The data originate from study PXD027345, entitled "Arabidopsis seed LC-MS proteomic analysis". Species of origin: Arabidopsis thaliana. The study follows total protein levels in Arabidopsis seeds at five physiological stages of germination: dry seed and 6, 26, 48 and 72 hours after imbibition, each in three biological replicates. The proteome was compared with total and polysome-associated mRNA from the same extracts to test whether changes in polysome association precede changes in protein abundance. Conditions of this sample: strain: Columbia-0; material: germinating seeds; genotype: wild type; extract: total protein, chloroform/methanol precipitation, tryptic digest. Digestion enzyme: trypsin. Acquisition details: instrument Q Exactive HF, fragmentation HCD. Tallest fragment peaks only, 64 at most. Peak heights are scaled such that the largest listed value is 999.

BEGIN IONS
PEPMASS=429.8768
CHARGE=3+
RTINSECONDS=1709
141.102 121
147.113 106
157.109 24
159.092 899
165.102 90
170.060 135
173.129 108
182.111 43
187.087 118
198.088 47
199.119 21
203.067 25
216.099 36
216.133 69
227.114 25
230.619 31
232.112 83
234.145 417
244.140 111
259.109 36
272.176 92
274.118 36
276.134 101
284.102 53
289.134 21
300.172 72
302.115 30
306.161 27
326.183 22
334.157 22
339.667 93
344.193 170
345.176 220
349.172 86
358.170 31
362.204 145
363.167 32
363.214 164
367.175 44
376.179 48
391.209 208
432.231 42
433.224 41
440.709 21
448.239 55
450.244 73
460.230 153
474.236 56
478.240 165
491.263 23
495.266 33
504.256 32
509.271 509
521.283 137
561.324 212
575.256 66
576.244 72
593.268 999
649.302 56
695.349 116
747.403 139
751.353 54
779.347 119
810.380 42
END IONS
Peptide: RSFSDWFQSK
Certainty: secure, 99%
Modifications: none
Error: +3.2 ppm
Bond coverage: 8 of 9
Residues the ladder does not order: R1-S2
Assigned peaks:
- 147.113: y_1
- 159.092: immonium W
- 198.088: int QS-18
- 203.067: int SD
- 216.099: int QS
- 216.133: y_2-18
- 227.114: b_2-17
- 230.619: b_4-18(2+)
- 234.145: y_2
- 244.140: b_2
- 274.118: int DW-28
- 276.134: int FQ
- 302.115: int DW
- 306.161: int WF-28
- 334.157: int WF
- 339.667: y_5-17(2+)
- 344.193: y_3-18
- 345.176: y_3-17
- 362.204: y_3
- 363.167: int FQS
- 363.214: a_3
- 391.209: b_3
- 450.244: a_4
- 460.230: b_4-18
- 478.240: b_4
- 491.263: y_4-18
- 509.271: y_4
- 575.256: b_5-18
- 576.244: b_5-17
- 593.268: b_5
- 695.349: y_5
- 751.353: a_6
- 779.347: b_6
- 810.380: y_6
Likely interfering peptide: IWLVDSK, 2+, precursor 430.75. Ions: b_2 300.172, y_3 349.172, y_4 448.239, y_5 561.324, y_6 747.403